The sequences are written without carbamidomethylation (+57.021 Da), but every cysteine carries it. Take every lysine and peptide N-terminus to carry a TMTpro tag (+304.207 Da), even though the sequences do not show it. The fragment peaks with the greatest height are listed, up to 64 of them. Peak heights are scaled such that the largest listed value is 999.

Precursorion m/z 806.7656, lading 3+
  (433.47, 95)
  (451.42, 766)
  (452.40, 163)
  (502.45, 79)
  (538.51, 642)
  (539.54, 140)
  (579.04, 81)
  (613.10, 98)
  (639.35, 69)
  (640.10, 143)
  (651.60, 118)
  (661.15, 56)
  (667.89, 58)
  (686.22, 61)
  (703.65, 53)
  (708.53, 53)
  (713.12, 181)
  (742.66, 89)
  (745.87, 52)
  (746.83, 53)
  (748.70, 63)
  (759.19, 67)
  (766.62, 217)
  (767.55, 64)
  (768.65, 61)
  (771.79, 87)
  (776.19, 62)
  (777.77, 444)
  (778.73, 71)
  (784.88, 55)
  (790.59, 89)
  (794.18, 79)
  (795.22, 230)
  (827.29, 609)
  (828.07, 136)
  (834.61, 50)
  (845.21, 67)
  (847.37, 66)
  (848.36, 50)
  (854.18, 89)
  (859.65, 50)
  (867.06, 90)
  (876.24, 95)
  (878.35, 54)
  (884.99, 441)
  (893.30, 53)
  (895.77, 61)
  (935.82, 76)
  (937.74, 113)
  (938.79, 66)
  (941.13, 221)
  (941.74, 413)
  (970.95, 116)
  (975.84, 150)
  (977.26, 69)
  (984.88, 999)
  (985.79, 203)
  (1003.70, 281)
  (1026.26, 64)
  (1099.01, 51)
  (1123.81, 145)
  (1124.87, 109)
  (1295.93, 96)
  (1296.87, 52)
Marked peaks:
451.42,y1
538.51,y2
651.60,y3
766.62,y4
703.65,b4
790.59,b5
937.74,b6
613.10,b8++
713.12,b10++
777.77,b11++
827.29,b12++
941.13,b14++
984.88,b15++
748.70,y4-H2O
975.84,b15-H2O++
1123.81,y7 or b7
1295.93,y9 or b9
452.40,y1 isotope
539.54,y2 isotope
767.55,y4 isotope
938.79,b6 isotope
Suggested sequence: QAQASFWTAEEVDLSK, very high
Modified residues: only the fixed ones; Theoretical neutral mass: 2417.2724 Da; Intensity explained: 56%; From protein: Ribonucleoside-diphosphate reductase subunit M2 B (RRM2B, Q7LG56); Species: Homo sapiens; Order not shown by the fragments: Q1-A4, W7-T8, A9-E10

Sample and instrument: The sample was obtained from Homo sapiens. Conditions of this sample: strain: Ramos; material: cells. The protease used was trypsin. Ions fragmented via CID. Fragments were measured at unit resolution, so match them within 0.5 m/z.